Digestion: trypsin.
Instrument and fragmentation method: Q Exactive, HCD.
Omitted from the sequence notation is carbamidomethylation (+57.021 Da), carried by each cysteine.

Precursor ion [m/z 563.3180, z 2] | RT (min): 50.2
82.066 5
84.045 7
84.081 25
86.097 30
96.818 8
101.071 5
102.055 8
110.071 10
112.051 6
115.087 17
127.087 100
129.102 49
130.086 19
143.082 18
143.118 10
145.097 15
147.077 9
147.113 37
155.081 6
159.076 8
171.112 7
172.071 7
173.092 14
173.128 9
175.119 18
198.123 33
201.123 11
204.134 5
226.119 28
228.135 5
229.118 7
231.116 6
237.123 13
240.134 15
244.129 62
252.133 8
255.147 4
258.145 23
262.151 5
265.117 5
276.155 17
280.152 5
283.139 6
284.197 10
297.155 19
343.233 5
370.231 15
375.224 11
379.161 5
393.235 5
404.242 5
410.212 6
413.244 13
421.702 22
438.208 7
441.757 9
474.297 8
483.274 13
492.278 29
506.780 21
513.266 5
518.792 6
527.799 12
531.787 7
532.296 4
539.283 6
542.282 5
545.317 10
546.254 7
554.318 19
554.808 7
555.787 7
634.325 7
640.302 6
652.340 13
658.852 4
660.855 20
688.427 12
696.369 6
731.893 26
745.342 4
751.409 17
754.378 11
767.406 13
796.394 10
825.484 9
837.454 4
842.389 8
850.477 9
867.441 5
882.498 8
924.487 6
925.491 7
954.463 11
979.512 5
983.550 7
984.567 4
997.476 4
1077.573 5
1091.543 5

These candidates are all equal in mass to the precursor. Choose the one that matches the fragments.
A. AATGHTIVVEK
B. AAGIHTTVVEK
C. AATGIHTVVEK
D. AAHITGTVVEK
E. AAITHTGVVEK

A, which is AATGHTIVVEK. The b and y ion matches total 19 for A, 12 for B, 17 for C, 12 for D and 12 for E.

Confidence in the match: almost certain, 99%
Fragment assignments:
m/z 84.045: immonium E-H2O
m/z 84.081: immonium K-NH3
m/z 86.097: immonium L/I
m/z 102.055: immonium E
m/z 110.071: immonium H
m/z 115.087: a2
m/z 129.102: y1-H2O
m/z 130.086: y1-NH3
m/z 143.082: b2
m/z 147.113: y1
m/z 226.119: b3-H2O
m/z 244.129: b3
m/z 258.145: y2-H2O
m/z 276.155: y2
m/z 283.139: b4-H2O
m/z 375.224: y3
m/z 404.242: y7-H2O^2
m/z 410.212: a5
m/z 413.244: y7^2
m/z 438.208: b5
m/z 441.757: y8^2
m/z 474.297: y4
m/z 483.274: y9-H2O^2
m/z 492.278: y9^2
m/z 518.792: y10-H2O^2
m/z 527.799: y10^2
m/z 554.318: p-H2O^2
m/z 554.808: p-NH3^2
m/z 634.325: b7-H2O
m/z 652.340: b7
m/z 688.427: y6
m/z 751.409: b8
m/z 825.484: y7
m/z 850.477: b9
m/z 882.498: y8
m/z 979.512: b10
m/z 983.550: y9